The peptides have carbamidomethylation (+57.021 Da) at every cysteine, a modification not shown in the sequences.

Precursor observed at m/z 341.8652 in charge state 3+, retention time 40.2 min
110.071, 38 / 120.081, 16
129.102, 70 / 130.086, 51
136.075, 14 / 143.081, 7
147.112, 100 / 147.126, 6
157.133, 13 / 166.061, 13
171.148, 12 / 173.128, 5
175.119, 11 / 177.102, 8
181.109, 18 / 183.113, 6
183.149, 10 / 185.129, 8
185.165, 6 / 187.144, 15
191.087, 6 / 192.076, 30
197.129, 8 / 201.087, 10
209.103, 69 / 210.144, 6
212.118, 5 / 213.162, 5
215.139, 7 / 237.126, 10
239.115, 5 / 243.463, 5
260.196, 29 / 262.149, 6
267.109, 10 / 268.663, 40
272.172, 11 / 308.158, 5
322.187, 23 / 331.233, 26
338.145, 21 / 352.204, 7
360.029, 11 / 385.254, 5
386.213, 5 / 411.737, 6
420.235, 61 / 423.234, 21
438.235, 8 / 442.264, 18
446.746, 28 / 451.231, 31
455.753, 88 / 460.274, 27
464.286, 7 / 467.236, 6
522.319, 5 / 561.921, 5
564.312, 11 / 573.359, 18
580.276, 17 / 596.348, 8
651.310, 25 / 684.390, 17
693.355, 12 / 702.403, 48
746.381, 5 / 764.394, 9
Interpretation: LAHEIEALK [0.99]
Mods: none; Precursor error: -2.2 ppm; Matched intensity: 69%; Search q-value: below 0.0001; Residues whose order the peaks leave open: none
Assigned peaks: y1 = 147.11, y2 = 260.20, y3 = 331.23, y4 = 460.27, y5 = 573.36, y6 = 702.40, y7^2 = 420.24, y8^2 = 455.75, b2 = 185.13, b3 = 322.19, b4 = 451.23, b5 = 564.31, b6 = 693.36, b7 = 764.39, y1-18 = 129.10, y1-17 = 130.09, y4-18 = 442.26, y6-18 = 684.39, y8-18^2 = 446.75, b7-18 = 746.38, a2 = 157.13, a4 = 423.23, int. AH-28 = 181.11, int. EA = 201.09, int. AH = 209.10, int. HE-28 = 239.12, int. HE = 267.11, int. AHE = 338.15, Imm-H = 110.07

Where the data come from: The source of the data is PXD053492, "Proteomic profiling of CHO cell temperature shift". The sample comes from Cricetulus griseus. Recorded for this sample: strain: CHO-K1 (monoclonal antibody producing); material: cells; medium: SFM-II; treatment: 37 °C (no shift). Protease used: trypsin. Tandem mass spectra were obtained on Orbitrap Eclipse by means of HCD fragmentation.